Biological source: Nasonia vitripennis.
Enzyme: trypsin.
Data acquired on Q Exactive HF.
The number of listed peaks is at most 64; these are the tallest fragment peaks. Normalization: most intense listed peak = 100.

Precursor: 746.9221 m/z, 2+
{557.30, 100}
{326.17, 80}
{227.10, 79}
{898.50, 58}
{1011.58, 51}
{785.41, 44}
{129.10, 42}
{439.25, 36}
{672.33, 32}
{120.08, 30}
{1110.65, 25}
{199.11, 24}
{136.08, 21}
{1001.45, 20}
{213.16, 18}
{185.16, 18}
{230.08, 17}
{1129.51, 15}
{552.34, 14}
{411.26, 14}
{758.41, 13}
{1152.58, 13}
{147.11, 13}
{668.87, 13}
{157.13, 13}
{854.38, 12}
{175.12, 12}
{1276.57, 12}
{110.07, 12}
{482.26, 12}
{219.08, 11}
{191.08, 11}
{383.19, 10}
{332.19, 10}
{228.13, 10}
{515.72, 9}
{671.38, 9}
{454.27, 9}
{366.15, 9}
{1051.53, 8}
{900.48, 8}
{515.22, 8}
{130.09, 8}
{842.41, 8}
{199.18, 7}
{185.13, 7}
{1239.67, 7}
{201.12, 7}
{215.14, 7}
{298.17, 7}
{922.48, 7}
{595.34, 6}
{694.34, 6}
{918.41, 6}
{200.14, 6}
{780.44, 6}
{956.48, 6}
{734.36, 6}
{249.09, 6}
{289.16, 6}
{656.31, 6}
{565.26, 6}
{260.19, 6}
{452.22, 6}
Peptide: GVPEVIILDPQGQK (99%)
Precursor mass error: -0.0 ppm
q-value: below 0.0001
Order not fixed by the main ion series: G1-V2, P3-E4, P10-Q11, G12-Q13
Fragment matches: 129.10: a2, 130.09: y1-NH3, 147.11: y1, 326.17: int VPE, 332.19: y3, 383.19: b4, 439.25: int PEVI, 454.27: a5, 482.26: b5, 552.34: int PEVII, 557.30: y5, 595.34: b6, 668.87: y12(2+), 672.33: y6, 785.41: y7, 898.50: y8, 1011.58: y9, 1110.65: y10